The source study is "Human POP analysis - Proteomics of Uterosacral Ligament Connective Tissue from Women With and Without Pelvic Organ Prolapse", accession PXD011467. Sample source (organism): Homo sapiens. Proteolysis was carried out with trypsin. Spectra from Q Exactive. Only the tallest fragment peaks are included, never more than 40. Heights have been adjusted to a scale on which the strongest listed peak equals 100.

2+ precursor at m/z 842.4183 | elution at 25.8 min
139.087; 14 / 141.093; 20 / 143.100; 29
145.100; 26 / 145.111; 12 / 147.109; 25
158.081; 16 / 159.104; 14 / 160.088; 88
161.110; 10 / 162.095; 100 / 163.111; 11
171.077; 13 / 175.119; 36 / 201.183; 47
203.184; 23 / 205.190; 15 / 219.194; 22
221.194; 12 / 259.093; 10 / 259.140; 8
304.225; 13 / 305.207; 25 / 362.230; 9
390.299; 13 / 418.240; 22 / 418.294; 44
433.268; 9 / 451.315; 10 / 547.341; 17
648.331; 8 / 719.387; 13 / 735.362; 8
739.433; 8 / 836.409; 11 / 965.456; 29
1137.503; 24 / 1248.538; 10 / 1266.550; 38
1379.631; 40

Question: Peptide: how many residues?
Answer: 13 amino acid residues.

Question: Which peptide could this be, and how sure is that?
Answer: [+304.2054]-IEGDETSTEAATR
P(correct): 99%
Other candidates: none in contention

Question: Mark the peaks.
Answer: b1 418.294, y12 1266.550, y1 175.119, y9 965.456, y11 1137.503, y4 418.240, b2 547.341, a1 390.299, b4 719.387, y8 836.409, y12-H2O 1248.538, y6 648.331, y7 735.362, y2-NH3 259.140

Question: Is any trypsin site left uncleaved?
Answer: No missed cleavages.

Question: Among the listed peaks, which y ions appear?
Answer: y1, y4, y6, y7, y8, y9, y11 and y12.

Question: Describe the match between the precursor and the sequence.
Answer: Calc. m/z 842.4206, error -2.7 ppm.

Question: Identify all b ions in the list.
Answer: b1, b2 and b4.